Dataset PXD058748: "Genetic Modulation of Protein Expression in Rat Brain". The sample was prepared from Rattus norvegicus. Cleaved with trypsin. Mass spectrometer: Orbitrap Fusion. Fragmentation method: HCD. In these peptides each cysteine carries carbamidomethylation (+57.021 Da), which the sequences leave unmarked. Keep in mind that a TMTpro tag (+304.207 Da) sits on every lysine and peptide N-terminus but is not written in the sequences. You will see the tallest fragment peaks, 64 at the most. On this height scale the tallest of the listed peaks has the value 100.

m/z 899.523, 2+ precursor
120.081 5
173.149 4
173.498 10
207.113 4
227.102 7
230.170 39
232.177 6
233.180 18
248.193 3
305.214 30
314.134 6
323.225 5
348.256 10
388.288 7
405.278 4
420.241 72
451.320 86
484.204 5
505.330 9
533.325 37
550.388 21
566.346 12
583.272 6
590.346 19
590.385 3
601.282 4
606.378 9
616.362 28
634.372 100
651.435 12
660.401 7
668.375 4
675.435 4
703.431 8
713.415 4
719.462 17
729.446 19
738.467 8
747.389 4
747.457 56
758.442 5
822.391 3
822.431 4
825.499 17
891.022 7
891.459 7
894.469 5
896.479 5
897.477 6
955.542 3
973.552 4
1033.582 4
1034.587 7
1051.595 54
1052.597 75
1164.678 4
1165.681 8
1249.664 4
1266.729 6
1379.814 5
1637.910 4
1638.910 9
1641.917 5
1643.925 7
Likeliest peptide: DLTIPESSTVK
Confidence: 0.99
Elemental formula: C67[13C]14H138N14[15N]4O26 | Intensity explained: 63% | Order not fixed by the main ion series: P5-E6
Peak identities:
| m/z | ion |
|---|---|
| 227.102 | int(PE) |
| 305.214 | cleaved tag |
| 314.134 | int(PES) |
| 420.241 | b1 |
| 451.320 | y1 |
| 505.330 | a2 |
| 533.325 | b2 |
| 550.388 | y2 |
| 601.282 | int(PESSTV) |
| 606.378 | a3 |
| 616.362 | b3-H2O |
| 634.372 | b3 |
| 651.435 | y3 |
| 719.462 | a4 |
| 729.446 | b4-H2O |
| 738.467 | y4 |
| 747.457 | b4 |
| 825.499 | y5 |
| 955.542 | b6-H2O |
| 973.552 | b6 |
| 1033.582 | y7-H2O |
| 1051.595 | y7 |
| 1164.678 | y8 |